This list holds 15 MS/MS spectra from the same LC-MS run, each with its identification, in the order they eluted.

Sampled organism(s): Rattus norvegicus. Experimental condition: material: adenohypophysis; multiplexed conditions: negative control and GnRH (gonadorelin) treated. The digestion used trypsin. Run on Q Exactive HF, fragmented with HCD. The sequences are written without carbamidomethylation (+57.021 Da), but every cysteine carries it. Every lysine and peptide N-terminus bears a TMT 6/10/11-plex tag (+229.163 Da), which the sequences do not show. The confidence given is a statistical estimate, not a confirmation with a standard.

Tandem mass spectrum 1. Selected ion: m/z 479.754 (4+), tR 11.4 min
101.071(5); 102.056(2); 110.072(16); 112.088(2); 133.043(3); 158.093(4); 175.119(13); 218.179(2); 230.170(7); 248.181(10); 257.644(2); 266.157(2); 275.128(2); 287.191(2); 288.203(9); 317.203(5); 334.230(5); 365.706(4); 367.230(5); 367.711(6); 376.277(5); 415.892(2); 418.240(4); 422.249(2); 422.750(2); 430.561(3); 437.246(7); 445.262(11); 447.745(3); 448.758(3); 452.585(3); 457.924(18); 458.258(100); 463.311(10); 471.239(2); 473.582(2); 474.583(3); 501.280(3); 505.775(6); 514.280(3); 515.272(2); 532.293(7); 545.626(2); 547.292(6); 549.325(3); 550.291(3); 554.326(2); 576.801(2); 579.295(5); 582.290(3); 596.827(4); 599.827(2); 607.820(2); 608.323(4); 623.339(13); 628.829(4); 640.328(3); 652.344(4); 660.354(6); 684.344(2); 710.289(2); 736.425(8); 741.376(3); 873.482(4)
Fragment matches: 101.071 = imm(Q), 110.072 = imm(H), 133.043 = imm(C(cam)), 230.170 = whole tag, 317.203 = b1, 376.277 = y1, 437.246 = y5 2+, 445.262 = b2, 463.311 = y2, 505.775 = y6 2+, 514.280 = b3-H2O, 515.272 = b3-NH3, 532.293 = b3, 547.292 = y7-CH4SO 2+, 579.295 = y7 2+, 596.827 = y8-CH4SO 2+, 623.339 = y3, 628.829 = y8 2+, 660.354 = b4, 684.344 = y9-NH3 2+, 736.425 = y4, 873.482 = y5
Assignment: SQSQVM(+15.99)HHICSK
Estimated confidence: very strong, 99%
Runners-up: none close
Intensity explained: 35%

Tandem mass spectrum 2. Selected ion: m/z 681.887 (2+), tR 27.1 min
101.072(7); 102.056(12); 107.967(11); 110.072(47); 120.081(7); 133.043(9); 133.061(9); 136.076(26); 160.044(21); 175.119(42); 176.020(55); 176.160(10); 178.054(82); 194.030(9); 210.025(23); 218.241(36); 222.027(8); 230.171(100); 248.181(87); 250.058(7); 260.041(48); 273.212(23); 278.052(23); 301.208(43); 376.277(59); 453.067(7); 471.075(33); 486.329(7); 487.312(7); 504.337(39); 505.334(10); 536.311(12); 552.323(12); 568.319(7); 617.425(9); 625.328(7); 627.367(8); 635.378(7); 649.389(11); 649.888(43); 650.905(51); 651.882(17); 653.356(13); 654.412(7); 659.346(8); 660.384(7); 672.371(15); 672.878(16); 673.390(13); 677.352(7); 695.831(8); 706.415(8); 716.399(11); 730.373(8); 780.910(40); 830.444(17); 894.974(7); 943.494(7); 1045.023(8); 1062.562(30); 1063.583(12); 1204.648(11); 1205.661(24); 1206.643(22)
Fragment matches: 133.043 = imm(C(cam)), 230.171 = whole tag, 273.212 = a1, 301.208 = b1, 376.277 = y1, 536.311 = y2, 635.378 = y3, 672.878 = parent-H2O 2+, 706.415 = y4, 1062.562 = y7
Assignment: APVCAVCK
Estimated confidence: strong, 90%
Runners-up: none close
Intensity explained: 22%

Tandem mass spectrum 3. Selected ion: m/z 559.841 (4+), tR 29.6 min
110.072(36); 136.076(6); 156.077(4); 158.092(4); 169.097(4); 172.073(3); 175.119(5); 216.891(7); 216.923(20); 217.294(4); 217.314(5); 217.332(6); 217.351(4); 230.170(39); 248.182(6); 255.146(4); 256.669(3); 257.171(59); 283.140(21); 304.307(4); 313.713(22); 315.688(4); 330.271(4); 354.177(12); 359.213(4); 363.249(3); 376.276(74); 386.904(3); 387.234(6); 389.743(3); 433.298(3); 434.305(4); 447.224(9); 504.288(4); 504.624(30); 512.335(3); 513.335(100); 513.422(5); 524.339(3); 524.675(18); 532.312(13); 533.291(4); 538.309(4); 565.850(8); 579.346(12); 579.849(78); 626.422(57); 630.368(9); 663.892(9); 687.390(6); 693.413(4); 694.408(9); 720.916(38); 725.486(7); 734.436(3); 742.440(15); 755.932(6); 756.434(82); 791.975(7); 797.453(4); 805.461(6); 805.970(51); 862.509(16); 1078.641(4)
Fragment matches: 110.072 = imm(H), 169.097 = internal PA, 172.073 = internal GN, 230.170 = whole tag, 257.171 = y2 2+, 283.140 = internal PAN, 313.713 = y3 2+, 354.177 = internal PANA, 359.213 = b1, 363.249 = y4 2+, 376.276 = y1, 513.335 = y2, 579.849 = b7 2+, 626.422 = y3, 630.368 = b4, 663.892 = b9 2+, 687.390 = b5, 720.916 = b10 2+, 725.486 = y4, 756.434 = b11 2+, 797.453 = b12-NH3 2+, 805.970 = b12 2+, 862.509 = b13 2+
Assignment: ESLAGNKPANAVLHK
Estimated confidence: very strong, 99%
Runners-up: none close
Intensity explained: 73%

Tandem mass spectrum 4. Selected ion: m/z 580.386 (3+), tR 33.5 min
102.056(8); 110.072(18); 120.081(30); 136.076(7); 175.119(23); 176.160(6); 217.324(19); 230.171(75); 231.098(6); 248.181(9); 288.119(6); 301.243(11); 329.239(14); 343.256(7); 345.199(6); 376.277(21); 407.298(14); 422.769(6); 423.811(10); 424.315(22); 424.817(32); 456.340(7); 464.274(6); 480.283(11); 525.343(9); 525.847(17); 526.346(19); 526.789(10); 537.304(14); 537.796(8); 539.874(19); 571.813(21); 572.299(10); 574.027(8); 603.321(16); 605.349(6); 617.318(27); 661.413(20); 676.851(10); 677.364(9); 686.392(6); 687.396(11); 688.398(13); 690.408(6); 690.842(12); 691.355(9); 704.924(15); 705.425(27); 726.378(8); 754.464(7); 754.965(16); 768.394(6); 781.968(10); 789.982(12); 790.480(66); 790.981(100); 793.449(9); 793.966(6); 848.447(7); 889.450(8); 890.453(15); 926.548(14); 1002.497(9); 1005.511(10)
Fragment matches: 230.171 = whole tag, 343.256 = b1, 376.277 = y1, 407.298 = b3 2+, 456.340 = b2, 539.874 = b6 2+, 661.413 = y4, 926.548 = y7
Assignment: LIKPPAPTSK
Estimated confidence: strong, 90%
Runners-up: none close
Intensity explained: 18%

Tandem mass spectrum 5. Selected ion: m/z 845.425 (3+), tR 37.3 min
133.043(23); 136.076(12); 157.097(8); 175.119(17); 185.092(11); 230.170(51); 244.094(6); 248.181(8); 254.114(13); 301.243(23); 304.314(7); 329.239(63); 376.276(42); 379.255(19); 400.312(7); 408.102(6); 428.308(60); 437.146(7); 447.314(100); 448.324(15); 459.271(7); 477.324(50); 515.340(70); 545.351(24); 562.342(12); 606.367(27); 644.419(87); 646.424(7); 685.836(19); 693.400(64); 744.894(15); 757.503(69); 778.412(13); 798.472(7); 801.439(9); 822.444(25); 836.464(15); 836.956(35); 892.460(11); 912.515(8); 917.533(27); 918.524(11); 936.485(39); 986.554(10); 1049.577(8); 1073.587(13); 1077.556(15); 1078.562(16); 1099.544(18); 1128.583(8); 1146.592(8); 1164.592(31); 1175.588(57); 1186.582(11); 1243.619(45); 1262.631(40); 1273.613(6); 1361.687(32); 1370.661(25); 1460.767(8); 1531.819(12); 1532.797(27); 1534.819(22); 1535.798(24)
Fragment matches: 133.043 = imm(C(cam)), 136.076 = imm(Y), 157.097 = internal SP-CO, 185.092 = internal SP, 230.170 = whole tag, 244.094 = internal NE, 376.276 = y1, 408.102 = internal CCS, 477.324 = y2, 545.351 = b3, 606.367 = y3, 644.419 = b4, 685.836 = y10 2+, 693.400 = y4, 757.503 = b5, 822.444 = y5, 917.533 = b6, 936.485 = y6, 1049.577 = a7, 1077.556 = b7, 1078.562 = b7 isotope, 1099.544 = y7, 1146.592 = b8-H2O, 1164.592 = b8, 1186.582 = y8, 1273.613 = y9, 1370.661 = y10
Assignment: TTIVICCSPSSYNESETK
Estimated confidence: very strong, 99%
Runners-up: none close
Intensity explained: 46%
Likely co-fragmented peptide: VVSPWNSEDAK (2+), giving 428.308 = b2, 447.314 = y2, 515.340 = b3, 562.342 = y3, 778.412 = y5, 798.472 = b5, 892.460 = y6, 912.515 = b6, 1128.583 = b8, 1175.588 = y8, 1243.619 = b9, 1262.631 = y9, 1361.687 = y10

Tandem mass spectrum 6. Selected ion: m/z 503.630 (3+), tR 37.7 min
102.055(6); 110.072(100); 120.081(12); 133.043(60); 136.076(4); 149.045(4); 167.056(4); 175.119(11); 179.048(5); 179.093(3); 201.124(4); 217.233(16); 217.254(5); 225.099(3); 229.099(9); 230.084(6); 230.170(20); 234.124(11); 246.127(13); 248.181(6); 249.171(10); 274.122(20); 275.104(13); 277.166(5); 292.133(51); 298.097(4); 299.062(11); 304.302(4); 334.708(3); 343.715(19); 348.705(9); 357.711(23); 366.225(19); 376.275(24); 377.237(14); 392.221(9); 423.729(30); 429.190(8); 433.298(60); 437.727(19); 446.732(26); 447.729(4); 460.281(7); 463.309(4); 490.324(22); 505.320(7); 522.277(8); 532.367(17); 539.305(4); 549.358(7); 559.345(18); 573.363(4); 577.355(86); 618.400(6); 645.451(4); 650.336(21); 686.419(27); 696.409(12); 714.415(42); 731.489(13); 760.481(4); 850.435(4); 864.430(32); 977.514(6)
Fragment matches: 102.055 = imm(E), 136.076 = imm(Y), 230.170 = whole tag, 376.275 = y1, 433.298 = y2, 522.277 = b2, 532.367 = y3, 645.451 = y4, 650.336 = b3, 760.481 = y5, 864.430 = b5, 977.514 = b6
Assignment: YEQVDLVGK
Estimated confidence: very strong, 99%
Runners-up: none close
Intensity explained: 20%

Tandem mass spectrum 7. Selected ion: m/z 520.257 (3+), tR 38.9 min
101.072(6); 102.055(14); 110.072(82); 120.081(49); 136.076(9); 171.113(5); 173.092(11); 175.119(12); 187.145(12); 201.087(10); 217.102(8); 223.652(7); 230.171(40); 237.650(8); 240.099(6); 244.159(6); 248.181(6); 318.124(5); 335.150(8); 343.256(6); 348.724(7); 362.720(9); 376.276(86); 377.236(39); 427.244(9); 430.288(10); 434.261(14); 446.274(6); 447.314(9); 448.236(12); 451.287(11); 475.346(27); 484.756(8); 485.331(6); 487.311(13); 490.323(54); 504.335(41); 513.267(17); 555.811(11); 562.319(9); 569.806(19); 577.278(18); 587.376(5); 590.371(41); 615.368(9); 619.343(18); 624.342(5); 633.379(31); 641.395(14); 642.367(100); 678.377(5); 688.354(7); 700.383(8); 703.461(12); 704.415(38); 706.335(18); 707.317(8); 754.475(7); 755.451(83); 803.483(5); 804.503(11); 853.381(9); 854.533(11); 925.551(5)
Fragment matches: 101.072 = imm(Q), 102.055 = imm(E), 120.081 = imm(F), 175.119 = y1, 230.171 = whole tag, 318.124 = y2-NH3, 335.150 = y2, 434.261 = b2, 448.236 = y3, 562.319 = b3, 577.278 = y4, 619.343 = b4, 853.381 = y6
Assignment: GFQGSFEELCR
Estimated confidence: strong, 85%
Runners-up: none close
Intensity explained: 18%

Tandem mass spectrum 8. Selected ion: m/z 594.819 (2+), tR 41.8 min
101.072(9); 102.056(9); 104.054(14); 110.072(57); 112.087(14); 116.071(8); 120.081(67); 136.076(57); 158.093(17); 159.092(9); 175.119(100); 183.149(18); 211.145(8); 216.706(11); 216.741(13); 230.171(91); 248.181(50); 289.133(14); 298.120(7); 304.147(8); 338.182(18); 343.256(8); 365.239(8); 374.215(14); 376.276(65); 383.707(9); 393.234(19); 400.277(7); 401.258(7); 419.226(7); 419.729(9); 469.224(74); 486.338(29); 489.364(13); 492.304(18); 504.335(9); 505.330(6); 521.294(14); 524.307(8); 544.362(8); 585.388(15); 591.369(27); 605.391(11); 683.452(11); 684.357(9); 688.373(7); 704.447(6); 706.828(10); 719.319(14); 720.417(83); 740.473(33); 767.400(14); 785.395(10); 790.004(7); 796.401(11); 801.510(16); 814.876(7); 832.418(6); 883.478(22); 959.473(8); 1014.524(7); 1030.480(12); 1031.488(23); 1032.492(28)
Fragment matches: 104.054 = imm(M), 112.087 = imm(R-NH3), 136.076 = imm(Y), 158.093 = y1-NH3, 175.119 = y1, 230.171 = whole tag, 289.133 = y2-NH3, 365.239 = a1, 393.234 = b1, 469.224 = y3, 492.304 = b2, 605.391 = b3, 720.417 = b4, 796.401 = y6, 883.478 = b5, 1014.524 = b6
Assignment: YVLDYMR
Estimated confidence: very strong, 99%
Runners-up: none close
Intensity explained: 42%

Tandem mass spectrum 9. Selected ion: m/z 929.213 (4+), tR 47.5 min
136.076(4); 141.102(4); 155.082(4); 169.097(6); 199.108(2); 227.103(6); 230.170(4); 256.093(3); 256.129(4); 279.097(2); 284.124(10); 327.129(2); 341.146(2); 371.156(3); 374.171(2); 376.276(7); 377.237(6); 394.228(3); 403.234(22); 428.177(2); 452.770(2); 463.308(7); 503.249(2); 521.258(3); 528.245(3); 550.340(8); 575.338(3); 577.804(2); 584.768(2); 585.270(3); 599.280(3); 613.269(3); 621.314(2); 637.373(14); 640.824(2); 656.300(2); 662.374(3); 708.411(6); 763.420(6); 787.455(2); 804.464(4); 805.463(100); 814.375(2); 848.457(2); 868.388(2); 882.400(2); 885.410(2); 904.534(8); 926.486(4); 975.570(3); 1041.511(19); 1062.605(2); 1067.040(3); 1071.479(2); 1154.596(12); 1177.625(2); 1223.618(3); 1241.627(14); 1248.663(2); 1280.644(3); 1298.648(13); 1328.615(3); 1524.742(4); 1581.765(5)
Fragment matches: 136.076 = imm(Y), 141.102 = internal PA-CO, 155.082 = internal GP, 169.097 = internal PA, 199.108 = internal PT, 227.103 = internal PE, 230.170 = whole tag, 256.129 = internal PAS, 279.097 = internal YD, 284.124 = internal GPE, 341.146 = internal GPEG, 371.156 = internal SGPE, 374.171 = internal PFE, 376.276 = y1, 377.237 = b1, 394.228 = y6-H2O 2+, 403.234 = y6 2+, 452.770 = y7 2+, 463.308 = y2, 528.245 = internal PGPFE, 550.340 = y3, 575.338 = b3, 599.280 = internal PGPFEA, 637.373 = y4, 662.374 = b4, 708.411 = y5, 763.420 = b5, 787.455 = y6-H2O, 805.463 = y6, 904.534 = y7, 926.486 = b6, 975.570 = y8, 1041.511 = b7, 1062.605 = y9, 1067.040 = y20 2+, 1154.596 = b8, 1177.625 = y10, 1223.618 = b9-H2O, 1241.627 = b9, 1248.663 = y11, 1298.648 = b10, 1524.742 = b12, 1581.765 = b13
Assignment: FPTSTYDLSGPEGPGPFEASQAADSAVPASSSK
Estimated confidence: very strong, 99%
Runners-up: none close
Intensity explained: 87%

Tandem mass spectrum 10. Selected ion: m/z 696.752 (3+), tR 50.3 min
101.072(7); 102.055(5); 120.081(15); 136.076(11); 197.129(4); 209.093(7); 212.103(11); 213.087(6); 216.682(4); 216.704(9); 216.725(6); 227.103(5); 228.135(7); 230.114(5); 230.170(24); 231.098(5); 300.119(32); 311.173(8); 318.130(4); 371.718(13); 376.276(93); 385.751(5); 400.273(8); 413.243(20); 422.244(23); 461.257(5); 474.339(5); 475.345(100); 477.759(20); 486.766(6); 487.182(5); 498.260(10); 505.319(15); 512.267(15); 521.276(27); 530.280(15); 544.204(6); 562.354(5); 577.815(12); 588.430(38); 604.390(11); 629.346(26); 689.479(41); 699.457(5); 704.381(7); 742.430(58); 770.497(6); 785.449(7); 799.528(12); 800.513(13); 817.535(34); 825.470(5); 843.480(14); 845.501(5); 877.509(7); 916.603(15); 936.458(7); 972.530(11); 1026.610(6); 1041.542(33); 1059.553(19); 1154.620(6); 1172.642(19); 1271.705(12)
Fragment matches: 101.072 = imm(Q), 102.055 = imm(E), 212.103 = internal QT-H2O, 213.087 = internal TE-H2O, 228.135 = internal VQ, 230.114 = internal QT, 230.170 = whole tag, 231.098 = internal TE, 300.119 = internal TES-H2O, 318.130 = internal TES, 376.276 = y1, 461.257 = b3, 475.345 = y2, 588.430 = y3, 629.346 = b5, 689.479 = y4, 742.430 = b6, 799.528 = y5-H2O, 800.513 = y5-NH3, 817.535 = y5, 825.470 = b7-H2O, 843.480 = b7, 916.603 = y6, 972.530 = b8, 1041.542 = b9-H2O, 1059.553 = b9, 1154.620 = b10-H2O, 1172.642 = b10, 1271.705 = b11
Assignment: SSGPALTESLVQTLVK
Estimated confidence: very strong, 99%
Runners-up: none close
Intensity explained: 66%

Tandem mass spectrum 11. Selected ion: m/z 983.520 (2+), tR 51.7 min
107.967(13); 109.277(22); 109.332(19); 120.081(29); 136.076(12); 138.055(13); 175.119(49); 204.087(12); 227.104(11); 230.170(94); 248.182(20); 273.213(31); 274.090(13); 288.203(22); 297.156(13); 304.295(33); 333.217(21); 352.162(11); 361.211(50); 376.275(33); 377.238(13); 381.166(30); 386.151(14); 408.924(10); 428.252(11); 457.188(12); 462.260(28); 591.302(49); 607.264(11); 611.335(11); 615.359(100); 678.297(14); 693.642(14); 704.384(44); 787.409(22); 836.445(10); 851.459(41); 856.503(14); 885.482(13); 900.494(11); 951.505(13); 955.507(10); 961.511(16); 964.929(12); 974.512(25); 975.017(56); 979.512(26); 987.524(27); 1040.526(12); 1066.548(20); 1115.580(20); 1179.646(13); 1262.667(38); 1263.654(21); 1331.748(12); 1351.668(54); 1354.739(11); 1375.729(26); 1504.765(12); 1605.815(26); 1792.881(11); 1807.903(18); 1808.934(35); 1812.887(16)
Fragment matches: 120.081 = imm(F), 175.119 = y1, 230.170 = whole tag, 333.217 = a1, 361.211 = b1, 462.260 = b2, 591.302 = b3, 615.359 = y5, 704.384 = b4, 787.409 = y7, 851.459 = b5, 900.494 = y8, 961.511 = b6-H2O, 974.512 = parent-H2O 2+, 975.017 = parent-NH3 2+, 979.512 = b6, 987.524 = y9, 1066.548 = b7, 1115.580 = y10, 1179.646 = b8, 1262.667 = y11, 1351.668 = b10, 1375.729 = y12, 1504.765 = y13, 1605.815 = y14
Assignment: MTELFQSLGDLNNVR
Estimated confidence: very strong, 99%
Runners-up: none close
Intensity explained: 59%

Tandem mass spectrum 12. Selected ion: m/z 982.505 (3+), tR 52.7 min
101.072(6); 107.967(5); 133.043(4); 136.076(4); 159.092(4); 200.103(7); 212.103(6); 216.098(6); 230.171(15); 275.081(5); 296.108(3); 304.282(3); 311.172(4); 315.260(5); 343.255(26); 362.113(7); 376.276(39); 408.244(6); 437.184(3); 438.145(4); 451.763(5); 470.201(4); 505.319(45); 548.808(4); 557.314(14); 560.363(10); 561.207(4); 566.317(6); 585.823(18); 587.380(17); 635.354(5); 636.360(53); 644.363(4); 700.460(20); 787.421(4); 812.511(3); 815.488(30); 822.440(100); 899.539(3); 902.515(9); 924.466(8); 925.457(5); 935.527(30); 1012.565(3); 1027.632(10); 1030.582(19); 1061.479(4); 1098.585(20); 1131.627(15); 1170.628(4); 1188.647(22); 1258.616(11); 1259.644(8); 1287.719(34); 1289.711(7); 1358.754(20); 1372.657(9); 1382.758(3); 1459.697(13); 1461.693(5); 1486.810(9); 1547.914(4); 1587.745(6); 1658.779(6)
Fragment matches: 101.072 = imm(Q), 133.043 = imm(C(cam)), 136.076 = imm(Y), 159.092 = imm(W), 200.103 = internal AQ, 216.098 = internal SQ, 230.171 = whole tag, 275.081 = internal NC, 315.260 = a1, 343.255 = b1, 362.113 = internal SNC, 376.276 = y1, 437.184 = internal CYI, 438.145 = internal NCY, 505.319 = y2, 587.380 = b3, 636.360 = y3, 700.460 = b4, 815.488 = b5, 822.440 = y4, 902.515 = b6, 935.527 = y5, 1012.565 = b7-H2O, 1030.582 = b7, 1098.585 = y6, 1131.627 = b8, 1170.628 = b9-H2O, 1188.647 = b9, 1258.616 = y7, 1287.719 = b10, 1358.754 = b11, 1372.657 = y8, 1459.697 = y9, 1486.810 = b12, 1587.745 = y10, 1658.779 = y11
Assignment: LPFLDSQTGVAQSNCYIWMEK
Estimated confidence: very strong, 99%
Runners-up: none close
Intensity explained: 79%

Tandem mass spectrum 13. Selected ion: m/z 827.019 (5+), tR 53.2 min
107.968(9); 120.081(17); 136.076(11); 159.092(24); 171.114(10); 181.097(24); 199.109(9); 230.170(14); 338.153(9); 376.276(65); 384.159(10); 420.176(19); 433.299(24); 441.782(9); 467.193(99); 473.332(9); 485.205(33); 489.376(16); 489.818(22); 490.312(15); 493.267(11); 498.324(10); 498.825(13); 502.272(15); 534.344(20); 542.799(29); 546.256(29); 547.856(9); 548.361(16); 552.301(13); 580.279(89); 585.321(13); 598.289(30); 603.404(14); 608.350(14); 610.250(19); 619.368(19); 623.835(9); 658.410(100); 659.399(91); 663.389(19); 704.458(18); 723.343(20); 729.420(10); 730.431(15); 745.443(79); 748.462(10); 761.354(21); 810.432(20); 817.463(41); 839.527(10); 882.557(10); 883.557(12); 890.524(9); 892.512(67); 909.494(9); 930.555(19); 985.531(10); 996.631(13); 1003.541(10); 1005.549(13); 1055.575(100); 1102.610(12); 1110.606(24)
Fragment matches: 120.081 = imm(F), 136.076 = imm(Y), 230.170 = whole tag, 376.276 = y1, 603.404 = y3, 619.368 = b3, 704.458 = y4, 890.524 = y6, 985.531 = b7-H2O, 1003.541 = b7, 1005.549 = y7, 1102.610 = b8
Assignment: EFIPADTVLLSSSEPQAMCYIETSNLDGETNLK
Estimated confidence: strong, 90%
Runners-up: none close
Intensity explained: 13%
Likely co-fragmented peptide: VLPLETLVTDAGEVM(+15.99)ETGK (3+), giving 433.299 = y2, 663.389 = y4, 810.432 = y5, 882.557 = b6, 909.494 = y6

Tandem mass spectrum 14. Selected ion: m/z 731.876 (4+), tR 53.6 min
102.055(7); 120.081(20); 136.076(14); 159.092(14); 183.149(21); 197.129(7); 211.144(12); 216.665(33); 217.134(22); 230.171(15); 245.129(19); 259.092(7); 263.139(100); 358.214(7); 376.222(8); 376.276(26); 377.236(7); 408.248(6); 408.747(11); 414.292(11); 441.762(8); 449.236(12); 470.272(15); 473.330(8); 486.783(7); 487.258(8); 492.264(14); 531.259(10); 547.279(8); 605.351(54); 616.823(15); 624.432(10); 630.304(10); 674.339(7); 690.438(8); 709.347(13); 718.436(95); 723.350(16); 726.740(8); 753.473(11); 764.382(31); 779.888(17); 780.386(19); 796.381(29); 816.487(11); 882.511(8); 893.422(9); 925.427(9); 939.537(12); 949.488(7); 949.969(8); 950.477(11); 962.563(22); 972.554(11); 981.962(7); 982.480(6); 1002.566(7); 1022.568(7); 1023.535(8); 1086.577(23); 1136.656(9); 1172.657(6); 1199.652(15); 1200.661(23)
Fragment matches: 102.055 = imm(E), 120.081 = imm(F), 230.171 = whole tag, 358.214 = internal LPF, 408.747 = y6 2+, 487.258 = internal PFLE, 492.264 = b2, 531.259 = y13 3+, 605.351 = b3, 616.823 = y10 2+, 674.339 = y11 2+, 690.438 = a4, 718.436 = b4, 764.382 = y13-CH4SO 2+, 796.381 = y13 2+, 816.487 = y6, 893.422 = y15-CH4SO 2+, 925.427 = y15 2+, 949.969 = y16-CH4SO 2+, 950.477 = y16-CH4SO 2+ isotope, 962.563 = b6, 981.962 = y16 2+
Assignment: DFLLPFLEEPM(+15.99)DTEADLQFRPR
Estimated confidence: strong, 90%
Runners-up: none close
Intensity explained: 40%

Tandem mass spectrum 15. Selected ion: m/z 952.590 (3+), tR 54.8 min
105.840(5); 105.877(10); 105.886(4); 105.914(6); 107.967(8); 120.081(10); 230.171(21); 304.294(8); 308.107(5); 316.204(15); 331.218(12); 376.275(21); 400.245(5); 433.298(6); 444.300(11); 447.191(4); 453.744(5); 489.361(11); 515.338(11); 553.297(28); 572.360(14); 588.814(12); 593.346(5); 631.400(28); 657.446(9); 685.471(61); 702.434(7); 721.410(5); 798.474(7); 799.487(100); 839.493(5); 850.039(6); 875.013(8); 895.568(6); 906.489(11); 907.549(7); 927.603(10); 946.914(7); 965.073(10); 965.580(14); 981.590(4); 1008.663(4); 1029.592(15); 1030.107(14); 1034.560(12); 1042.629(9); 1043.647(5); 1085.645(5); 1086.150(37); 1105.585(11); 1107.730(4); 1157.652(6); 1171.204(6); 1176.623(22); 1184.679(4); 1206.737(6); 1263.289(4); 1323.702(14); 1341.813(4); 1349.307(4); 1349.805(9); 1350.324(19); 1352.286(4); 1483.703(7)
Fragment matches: 230.171 = whole tag, 331.218 = b1, 376.275 = y1, 444.300 = b2, 489.361 = y2, 515.338 = b3, 572.360 = b4, 685.471 = y4, 839.493 = y10 2+, 850.039 = b12 2+, 875.013 = y11 2+, 895.568 = b7, 907.549 = b13 2+, 927.603 = y6, 946.914 = parent-NH3 3+, 965.073 = b14 2+, 965.580 = b14 2+ isotope, 1008.663 = b8, 1029.592 = b15 2+, 1042.629 = y7, 1086.150 = b16 2+, 1107.730 = b9, 1157.652 = y8, 1171.204 = y17 2+, 1206.737 = y18 2+, 1263.289 = y19 2+, 1341.813 = b11
Assignment: TLAGLPLLVAYKDDEIPVLK
Estimated confidence: very strong, 99%
Runners-up: none close
Intensity explained: 43%